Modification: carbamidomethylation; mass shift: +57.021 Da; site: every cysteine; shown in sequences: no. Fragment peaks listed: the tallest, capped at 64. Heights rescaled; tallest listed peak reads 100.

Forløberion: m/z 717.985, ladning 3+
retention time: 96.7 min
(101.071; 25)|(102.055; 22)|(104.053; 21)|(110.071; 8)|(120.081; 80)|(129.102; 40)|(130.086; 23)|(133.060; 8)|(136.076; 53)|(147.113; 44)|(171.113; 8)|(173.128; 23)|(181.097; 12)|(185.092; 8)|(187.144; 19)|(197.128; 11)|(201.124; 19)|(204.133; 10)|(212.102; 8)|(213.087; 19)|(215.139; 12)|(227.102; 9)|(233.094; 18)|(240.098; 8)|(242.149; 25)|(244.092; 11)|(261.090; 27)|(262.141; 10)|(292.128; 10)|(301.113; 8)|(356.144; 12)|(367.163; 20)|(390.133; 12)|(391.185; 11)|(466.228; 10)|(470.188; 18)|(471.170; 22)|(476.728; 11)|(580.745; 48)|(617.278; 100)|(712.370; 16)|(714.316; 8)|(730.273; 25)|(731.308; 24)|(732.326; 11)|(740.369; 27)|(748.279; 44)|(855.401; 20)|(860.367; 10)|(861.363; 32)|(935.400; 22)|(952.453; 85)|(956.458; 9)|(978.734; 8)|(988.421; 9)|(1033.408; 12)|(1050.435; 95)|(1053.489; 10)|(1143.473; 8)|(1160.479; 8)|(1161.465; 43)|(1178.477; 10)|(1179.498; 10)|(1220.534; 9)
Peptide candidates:
  MEEQTEILQN[+0.9840]GFNPEEDK	0.99
Modified residues: deamidation on N10 | Calculated mass: 2150.9314 Da | Explained intensity: 65% | Backbone bonds with an ion: 12 of 17 | Order not fixed by the main ion series: M1-E2, Q4-E6, G11-F12, P14-E15
Assigned peaks:
(101.071; 25) "imm. Q"|(102.055; 22) "imm. E"|(104.053; 21) "imm. M"|(110.071; 8) "?"|(120.081; 80) "imm. F"|(129.102; 40) "y1-H2O"|(130.086; 23) "y1-NH3"|(133.060; 8) "?"|(136.076; 53) "?"|(147.113; 44) "y1"|(171.113; 8) "?"|(173.128; 23) "?"|(181.097; 12) "?"|(185.092; 8) "?"|(187.144; 19) "?"|(197.128; 11) "?"|(201.124; 19) "?"|(204.133; 10) "?"|(212.102; 8) "int NP"|(213.087; 19) "?"|(215.139; 12) "?"|(227.102; 9) "int PE"|(233.094; 18) "a2"|(240.098; 8) "?"|(242.149; 25) "int LQ"|(244.092; 11) "int QN[+0.9840]"|(261.090; 27) "b2"|(262.141; 10) "y2"|(292.128; 10) "?"|(301.113; 8) "int QN[+0.9840]G"|(356.144; 12) "int PEE"|(367.163; 20) "?"|(390.133; 12) "b3"|(391.185; 11) "y3"|(466.228; 10) "?"|(470.188; 18) "int NPEE"|(471.170; 22) "int PEED"|(476.728; 11) "?"|(580.745; 48) "y10-H2O^2"|(617.278; 100) "y5"|(712.370; 16) "?"|(714.316; 8) "?"|(730.273; 25) "b6-H2O"|(731.308; 24) "y6"|(732.326; 11) "?"|(740.369; 27) "?"|(748.279; 44) "b6"|(855.401; 20) "?"|(860.367; 10) "y7-H2O"|(861.363; 32) "b7"|(935.400; 22) "y8"|(952.453; 85) "?"|(956.458; 9) "?"|(978.734; 8) "?"|(988.421; 9) "?"|(1033.408; 12) "y9-NH3"|(1050.435; 95) "y9"|(1053.489; 10) "?"|(1143.473; 8) "?"|(1160.479; 8) "y10-H2O"|(1161.465; 43) "y10-NH3"|(1178.477; 10) "y10"|(1179.498; 10) "?"|(1220.534; 9) "?"

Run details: The sample was sourced from Homo sapiens. Recorded for this sample: method: Q Exactive, LC-MS/MS. Enzyme used for proteolysis: trypsin. Ions fragmented via HCD.